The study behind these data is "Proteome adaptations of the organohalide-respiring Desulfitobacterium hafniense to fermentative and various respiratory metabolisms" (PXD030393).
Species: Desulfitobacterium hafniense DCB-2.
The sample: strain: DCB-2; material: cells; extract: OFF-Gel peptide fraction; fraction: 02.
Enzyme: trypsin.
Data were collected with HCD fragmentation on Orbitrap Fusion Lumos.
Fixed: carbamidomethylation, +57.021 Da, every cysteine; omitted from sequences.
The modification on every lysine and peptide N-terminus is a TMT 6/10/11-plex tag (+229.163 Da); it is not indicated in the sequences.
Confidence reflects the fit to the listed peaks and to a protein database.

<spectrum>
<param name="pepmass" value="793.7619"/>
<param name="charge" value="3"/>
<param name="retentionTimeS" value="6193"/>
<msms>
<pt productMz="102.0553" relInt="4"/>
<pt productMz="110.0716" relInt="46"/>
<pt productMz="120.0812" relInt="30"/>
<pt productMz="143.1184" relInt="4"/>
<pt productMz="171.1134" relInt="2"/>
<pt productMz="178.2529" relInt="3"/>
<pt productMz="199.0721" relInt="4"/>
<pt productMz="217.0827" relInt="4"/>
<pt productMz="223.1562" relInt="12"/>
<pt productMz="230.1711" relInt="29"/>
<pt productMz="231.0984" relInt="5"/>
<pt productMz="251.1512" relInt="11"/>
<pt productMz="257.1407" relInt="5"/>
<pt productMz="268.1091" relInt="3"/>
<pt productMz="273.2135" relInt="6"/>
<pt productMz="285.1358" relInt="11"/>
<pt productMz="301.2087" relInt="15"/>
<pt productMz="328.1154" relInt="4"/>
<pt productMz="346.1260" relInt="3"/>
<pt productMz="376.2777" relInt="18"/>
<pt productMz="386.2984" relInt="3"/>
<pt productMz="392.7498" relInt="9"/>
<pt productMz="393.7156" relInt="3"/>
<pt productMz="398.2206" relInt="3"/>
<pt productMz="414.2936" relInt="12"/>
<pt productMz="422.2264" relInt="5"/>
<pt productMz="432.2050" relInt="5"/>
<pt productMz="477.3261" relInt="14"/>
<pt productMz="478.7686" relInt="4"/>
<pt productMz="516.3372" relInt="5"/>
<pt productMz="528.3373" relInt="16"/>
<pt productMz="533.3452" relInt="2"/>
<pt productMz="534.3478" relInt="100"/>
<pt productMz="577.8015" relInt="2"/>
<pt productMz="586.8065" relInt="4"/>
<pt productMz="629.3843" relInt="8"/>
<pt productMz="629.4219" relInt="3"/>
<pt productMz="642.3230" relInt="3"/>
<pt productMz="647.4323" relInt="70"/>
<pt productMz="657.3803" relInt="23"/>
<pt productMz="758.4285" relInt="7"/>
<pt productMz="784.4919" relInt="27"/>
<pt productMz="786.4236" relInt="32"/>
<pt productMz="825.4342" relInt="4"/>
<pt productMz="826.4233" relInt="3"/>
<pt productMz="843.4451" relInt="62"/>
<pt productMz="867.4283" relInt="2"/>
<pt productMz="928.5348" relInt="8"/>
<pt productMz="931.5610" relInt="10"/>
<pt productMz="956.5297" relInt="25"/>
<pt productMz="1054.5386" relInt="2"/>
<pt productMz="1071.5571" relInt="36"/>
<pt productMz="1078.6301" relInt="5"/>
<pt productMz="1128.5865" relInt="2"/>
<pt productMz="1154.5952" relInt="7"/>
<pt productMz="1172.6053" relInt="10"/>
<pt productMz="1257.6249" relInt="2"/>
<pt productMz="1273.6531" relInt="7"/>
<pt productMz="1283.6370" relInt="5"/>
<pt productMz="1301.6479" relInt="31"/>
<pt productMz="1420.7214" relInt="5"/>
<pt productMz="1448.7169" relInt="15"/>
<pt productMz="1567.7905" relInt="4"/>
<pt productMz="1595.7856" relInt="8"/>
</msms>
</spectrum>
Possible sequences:
1. ALNEEGIDTEFFHLGTK (99%)
Mods: only the fixed ones
Calculated monoisotopic mass: 2378.2524 Da
Intensity explained: 96%
Bond coverage: 16 of 16
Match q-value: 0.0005
Species: Desulfitobacterium hafniense
Peaks accounted for: 102.0553 -> Imm-E; 110.0716 -> Imm-H; 120.0812 -> Imm-F; 143.1184 -> internal GI-CO; 171.1134 -> internal GI; 199.0721 -> internal DT-H2O; 217.0827 -> internal DT; 223.1562 -> internal HL-CO; 230.1711 -> tag ion; 231.0984 -> internal TE; 251.1512 -> internal HL; 257.1407 -> internal FH-CO; 273.2135 -> a1; 285.1358 -> internal FH; 301.2087 -> b1; 328.1154 -> internal DTE-H2O; 346.1260 -> internal DTE; 376.2777 -> y1; 386.2984 -> a2; 392.7498 -> y5^2+; 398.2206 -> internal FHL; 414.2936 -> b2; 432.2050 -> internal FFH; 477.3261 -> y2; 516.3372 -> y3-H2O; 528.3373 -> b3; 534.3478 -> y3; 629.3843 -> a4; 629.4219 -> y4-H2O; 647.4323 -> y4; 657.3803 -> b4; 758.4285 -> a5; 784.4919 -> y5; 786.4236 -> b5; 825.4342 -> b6-H2O; 826.4233 -> b6-NH3; 843.4451 -> b6; 928.5348 -> a7; 931.5610 -> y6; 956.5297 -> b7; 1054.5386 -> b8-NH3; 1071.5571 -> b8; 1078.6301 -> y7; 1154.5952 -> b9-H2O; 1172.6053 -> b9; 1273.6531 -> a10; 1283.6370 -> b10-H2O; 1301.6479 -> b10; 1420.7214 -> a11; 1448.7169 -> b11; 1567.7905 -> a12; 1595.7856 -> b12